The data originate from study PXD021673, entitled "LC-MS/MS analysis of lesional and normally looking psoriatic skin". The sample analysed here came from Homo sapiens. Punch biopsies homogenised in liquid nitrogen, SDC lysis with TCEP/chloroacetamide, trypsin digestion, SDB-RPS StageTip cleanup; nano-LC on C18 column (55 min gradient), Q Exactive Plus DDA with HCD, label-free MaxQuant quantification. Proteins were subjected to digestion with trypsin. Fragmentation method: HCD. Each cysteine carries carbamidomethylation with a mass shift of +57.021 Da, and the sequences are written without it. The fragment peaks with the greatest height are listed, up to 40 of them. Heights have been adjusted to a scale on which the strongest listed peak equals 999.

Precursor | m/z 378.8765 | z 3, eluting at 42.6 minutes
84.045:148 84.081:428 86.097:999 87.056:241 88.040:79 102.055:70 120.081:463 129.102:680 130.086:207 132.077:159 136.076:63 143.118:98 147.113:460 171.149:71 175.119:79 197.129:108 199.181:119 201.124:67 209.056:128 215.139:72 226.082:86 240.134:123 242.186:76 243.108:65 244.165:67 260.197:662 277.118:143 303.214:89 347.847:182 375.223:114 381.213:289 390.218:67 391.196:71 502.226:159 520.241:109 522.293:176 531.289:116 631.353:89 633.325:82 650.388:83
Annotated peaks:
m/z 147.113: y1
m/z 260.197: y2
m/z 375.223: y3
m/z 522.293: y4
m/z 650.388: y5
m/z 390.218: y6²⁺
m/z 243.108: b2
m/z 129.102: y1-H2O
m/z 130.086: y1-NH3
m/z 242.186: y2-H2O
m/z 381.213: y6-H2O²⁺
m/z 226.082: b2-NH3
m/z 87.056: a1
m/z 391.196: internal-KFD
m/z 520.241: internal-EKFD
m/z 84.045: imm. E-H2O
m/z 84.081: imm. K-NH3
m/z 86.097: imm. L/I
m/z 88.040: imm. D
m/z 102.055: imm. E
m/z 120.081: imm. F
Call: NQLEKFDIK (very strong, 99%)
Mods: none; Theoretical neutral mass: 1133.6081 Da; Bond coverage: 7 of 8; Protein match: Lumican (LUM, P51884); Organism: Homo sapiens; Observed mass: 1133.608 Da; Peptide ends: one end was not made by the enzyme; Residues whose order the peaks leave open: N1-Q2